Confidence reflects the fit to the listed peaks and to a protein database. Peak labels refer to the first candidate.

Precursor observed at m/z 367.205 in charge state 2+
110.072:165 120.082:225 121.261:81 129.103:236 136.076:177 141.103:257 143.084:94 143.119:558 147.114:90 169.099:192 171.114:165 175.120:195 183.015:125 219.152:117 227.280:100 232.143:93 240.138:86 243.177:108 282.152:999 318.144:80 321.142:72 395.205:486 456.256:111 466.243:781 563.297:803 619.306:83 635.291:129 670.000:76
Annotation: {"y1": 175.120, "y2": 232.143, "y3": 395.205, "y4": 466.243, "y5": 563.297, "y5^2+": 282.152, "b2": 171.114, "a2": 143.119, "PA-CO internal": 141.103, "PA internal": 169.099, "imm Y": 136.076}
Best hit: AVPAYGR - 99%
Modifications: none
Chemical formula: C33H52N10O9
Calculated mass: 732.3919 Da
Explained intensity: 70%
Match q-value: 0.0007
Source protein: Ribosome biogenesis protein BOP1 (BOP1, Q14137)
Organism: Homo sapiens
Order not shown by the fragments: A1-V2

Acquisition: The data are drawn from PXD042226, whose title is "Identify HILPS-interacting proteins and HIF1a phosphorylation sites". The sample analysed here came from Homo sapiens. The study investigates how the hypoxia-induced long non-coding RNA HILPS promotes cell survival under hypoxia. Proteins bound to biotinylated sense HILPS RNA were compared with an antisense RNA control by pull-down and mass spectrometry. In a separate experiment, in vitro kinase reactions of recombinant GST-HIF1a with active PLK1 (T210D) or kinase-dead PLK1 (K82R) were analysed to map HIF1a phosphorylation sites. Recorded for this sample: material: RNA pull-down eluate; treatment: bait: biotinylated sense HILPS RNA. Cleaved with trypsin. Instrument: Q Exactive, HCD.